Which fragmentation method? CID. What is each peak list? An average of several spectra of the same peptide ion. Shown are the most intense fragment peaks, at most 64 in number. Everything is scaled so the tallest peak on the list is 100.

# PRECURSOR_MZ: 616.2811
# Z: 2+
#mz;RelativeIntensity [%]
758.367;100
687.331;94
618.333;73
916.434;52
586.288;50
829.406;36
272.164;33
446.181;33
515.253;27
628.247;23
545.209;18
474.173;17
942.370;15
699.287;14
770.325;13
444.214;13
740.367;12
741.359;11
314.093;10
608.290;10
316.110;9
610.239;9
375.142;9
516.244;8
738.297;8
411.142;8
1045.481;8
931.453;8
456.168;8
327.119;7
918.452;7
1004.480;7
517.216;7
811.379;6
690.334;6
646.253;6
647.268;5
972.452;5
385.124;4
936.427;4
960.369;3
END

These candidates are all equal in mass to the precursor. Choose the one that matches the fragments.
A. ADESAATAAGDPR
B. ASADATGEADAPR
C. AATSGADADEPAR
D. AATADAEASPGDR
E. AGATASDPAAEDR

Answer: A
Number of matched b and y ions: 14 for A, 4 for B, 0 for C, 1 for D and 0 for E.

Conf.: 99%
Peaks accounted for: 272.164 -> y2 | 444.214 -> y4 | 515.253 -> y5 | 586.288 -> y6 | 687.331 -> y7 | 758.367 -> y8 | 829.406 -> y9 | 916.434 -> y10 | 1045.481 -> y11 | 316.110 -> b3 | 474.173 -> b5 | 545.209 -> b6 | 646.253 -> b7 | 960.369 -> b11 | 740.367 -> y8-H2O | 741.359 -> y8-NH3 | 811.379 -> y9-H2O | 385.124 -> b4-H2O | 456.168 -> b5-H2O | 628.247 -> b7-H2O | 699.287 -> b8-H2O | 770.325 -> b9-H2O | 942.370 -> b11-H2O | 446.181 -> a5 | 517.216 -> a6